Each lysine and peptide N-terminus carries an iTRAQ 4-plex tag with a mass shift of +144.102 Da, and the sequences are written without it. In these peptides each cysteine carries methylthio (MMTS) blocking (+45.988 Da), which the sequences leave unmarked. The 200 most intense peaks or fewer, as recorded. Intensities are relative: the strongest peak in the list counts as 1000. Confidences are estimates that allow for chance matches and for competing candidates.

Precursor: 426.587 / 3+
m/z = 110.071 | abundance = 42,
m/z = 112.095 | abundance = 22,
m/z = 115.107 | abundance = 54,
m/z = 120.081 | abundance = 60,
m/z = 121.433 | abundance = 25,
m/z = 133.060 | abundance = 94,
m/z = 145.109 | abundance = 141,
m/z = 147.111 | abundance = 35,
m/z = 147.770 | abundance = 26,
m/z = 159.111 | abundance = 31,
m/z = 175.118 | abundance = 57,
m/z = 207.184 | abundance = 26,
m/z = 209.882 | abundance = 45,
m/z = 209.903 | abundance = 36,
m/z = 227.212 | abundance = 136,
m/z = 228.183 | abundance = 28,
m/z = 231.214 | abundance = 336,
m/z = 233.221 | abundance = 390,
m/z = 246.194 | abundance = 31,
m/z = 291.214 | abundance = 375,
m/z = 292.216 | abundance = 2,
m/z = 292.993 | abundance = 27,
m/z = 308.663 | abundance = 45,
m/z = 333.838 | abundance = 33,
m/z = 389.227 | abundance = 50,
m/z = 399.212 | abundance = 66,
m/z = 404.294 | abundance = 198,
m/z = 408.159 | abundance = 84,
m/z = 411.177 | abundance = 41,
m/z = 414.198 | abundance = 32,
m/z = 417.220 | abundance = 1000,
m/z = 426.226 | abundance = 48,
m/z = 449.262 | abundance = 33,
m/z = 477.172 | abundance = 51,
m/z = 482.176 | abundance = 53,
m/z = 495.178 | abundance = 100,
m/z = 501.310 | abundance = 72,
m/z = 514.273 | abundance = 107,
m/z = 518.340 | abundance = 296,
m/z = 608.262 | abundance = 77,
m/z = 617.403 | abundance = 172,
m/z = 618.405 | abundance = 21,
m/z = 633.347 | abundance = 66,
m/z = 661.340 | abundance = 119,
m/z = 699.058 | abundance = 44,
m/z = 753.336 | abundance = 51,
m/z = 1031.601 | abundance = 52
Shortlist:
- ASNPFVNLK, probability 99%
Modified residues: only the fixed ones
Chemical formula: C53[13C]6H96N14[15N]2O15
Bonds covered: 6 of 8
Order not shown by the fragments: A1-N3
Assignments: y1 at 291.21, y2 at 404.29, y3 at 518.34, y4 at 617.40, b3 at 417.22, b4 at 514.27, b5 at 661.34, y3-NH3 at 501.31, b3-H2O at 399.21, a3 at 389.23, a5 at 633.35, Imm-F at 120.08, tag ion at 145.11, reporter ion at 115.11, y1 isotope at 292.22, y4 isotope at 618.41

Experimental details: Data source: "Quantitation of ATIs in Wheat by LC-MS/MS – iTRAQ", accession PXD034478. Species listed for the study: Triticum aestivum and Triticum turgidum subsp. durum. Recorded for this sample: material: wholemeal flour (grain); extract: total extractable protein (50% 1-propanol, Tris-HCl, DTT), tryptic peptides; itraq mix: control cultivar (114, 116) and ATI-silenced line (115, 117). For digestion, trypsin was used. Instrument: Q Exactive HF.